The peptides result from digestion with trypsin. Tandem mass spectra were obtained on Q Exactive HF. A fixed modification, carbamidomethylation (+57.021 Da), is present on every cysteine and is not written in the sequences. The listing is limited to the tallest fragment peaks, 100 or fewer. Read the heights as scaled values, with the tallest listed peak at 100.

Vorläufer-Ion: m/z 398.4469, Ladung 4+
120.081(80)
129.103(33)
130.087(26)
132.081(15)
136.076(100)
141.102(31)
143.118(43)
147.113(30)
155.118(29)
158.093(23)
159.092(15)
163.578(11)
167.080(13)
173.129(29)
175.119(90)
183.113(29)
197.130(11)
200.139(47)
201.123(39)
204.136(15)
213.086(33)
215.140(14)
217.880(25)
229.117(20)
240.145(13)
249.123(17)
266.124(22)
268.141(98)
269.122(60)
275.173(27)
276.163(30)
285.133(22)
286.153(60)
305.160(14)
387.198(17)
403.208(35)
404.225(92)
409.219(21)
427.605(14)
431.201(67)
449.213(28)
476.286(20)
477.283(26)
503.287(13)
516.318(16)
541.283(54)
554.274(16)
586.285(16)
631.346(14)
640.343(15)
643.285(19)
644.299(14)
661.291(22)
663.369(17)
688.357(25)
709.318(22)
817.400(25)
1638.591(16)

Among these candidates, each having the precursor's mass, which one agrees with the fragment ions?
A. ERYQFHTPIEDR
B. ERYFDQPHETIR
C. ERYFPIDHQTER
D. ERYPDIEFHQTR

D, peptide ERYPDIEFHQTR. Totals of matched b and y ions: 4 for A, 3 for B, 4 for C and 9 for D.

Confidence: near certain, 99%
Peak annotations:
120.081: imm(F)
136.076: imm(Y)
158.093: y1-NH3
175.119: y1
201.123: internal DI-CO
213.086: internal PD
229.117: internal DI
266.124: internal HQ
268.141: b2-H2O
269.122: b2-NH3
276.163: y2
285.133: internal FH
286.153: b2
387.198: y3-NH3
404.225: y3
431.201: b3-H2O
449.213: b3
541.283: y4
643.285: b5-H2O
644.299: y10-H2O 2+
661.291: b5
688.357: y5
817.400: y6